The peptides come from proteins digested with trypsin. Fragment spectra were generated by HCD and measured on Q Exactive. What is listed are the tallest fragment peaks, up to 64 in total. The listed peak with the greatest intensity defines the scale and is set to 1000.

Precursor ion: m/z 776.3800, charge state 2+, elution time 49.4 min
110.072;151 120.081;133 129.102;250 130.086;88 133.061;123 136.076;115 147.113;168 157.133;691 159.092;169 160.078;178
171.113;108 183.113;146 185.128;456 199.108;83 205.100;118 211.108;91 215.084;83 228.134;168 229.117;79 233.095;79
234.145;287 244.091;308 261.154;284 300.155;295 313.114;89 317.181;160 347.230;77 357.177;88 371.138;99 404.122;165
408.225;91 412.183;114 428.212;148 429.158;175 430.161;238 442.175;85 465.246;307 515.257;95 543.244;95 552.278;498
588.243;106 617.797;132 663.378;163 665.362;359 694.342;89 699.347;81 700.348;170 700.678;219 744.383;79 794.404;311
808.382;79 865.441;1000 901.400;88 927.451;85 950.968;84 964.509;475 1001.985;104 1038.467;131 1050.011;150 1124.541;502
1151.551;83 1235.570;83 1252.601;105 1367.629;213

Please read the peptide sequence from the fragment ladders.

The precursor at m/z 776.3800 with charge 2+ has a neutral mass of 1550.745 Da.

The y ions, taken from the C-terminus, build up from water plus a proton (19.018):
y1 147.113: +128.095 = K
y2 261.154: +114.041 = N
y3 408.225: +147.071 = F
y4 465.246: +57.021 = G
y5 552.278: +87.032 = S
y6 665.362: +113.084 = L/I
y7 794.404: +129.042 = E
y8 865.441: +71.037 = A
y9 964.509: +99.068 = V
y10 1124.541: +160.032 = C(+57.02)
y11 1252.601: +128.060 = Q
y12 1367.629: +115.028 = D
What is left from the last y ion to MH+: 184.12 = a gap that could be A + L/I

b fragments, read from the N-terminus, starting with one proton (1.007):
b2 185.128: +184.121 = a gap that could be A + L/I
b3 300.155: +115.027 = D
b4 428.212: +128.057 = Q
b5 588.243: +160.031 = C(+57.02)

What the steps support is {184.121}DQC[+57.0215]VAELSGFNK; they leave the rest open. Any L could be I.

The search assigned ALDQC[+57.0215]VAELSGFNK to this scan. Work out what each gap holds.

AL accounts for the 184.121 gap (calc. 184.121).
The peptide's calculated mass is 1550.740 Da.

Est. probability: 99%
Fragment annotation: 120.081: Imm-F, 129.102: y1-H2O, 130.086: y1-NH3, 147.113: y1, 157.133: a2, 171.113: int. VA, 185.128: b2, 229.117: int. LD, 244.091: int. DQ, 261.154: y2, 300.155: b3, 357.177: int. LDQ, 404.122: int. DQC[+57.0215], 408.225: y3, 428.212: b4, 465.246: y4, 552.278: y5, 588.243: b5, 617.797: y11-H2O^2, 665.362: y6, 794.404: y7, 865.441: y8, 964.509: y9, 1124.541: y10, 1235.570: y11-NH3, 1252.601: y11, 1367.629: y12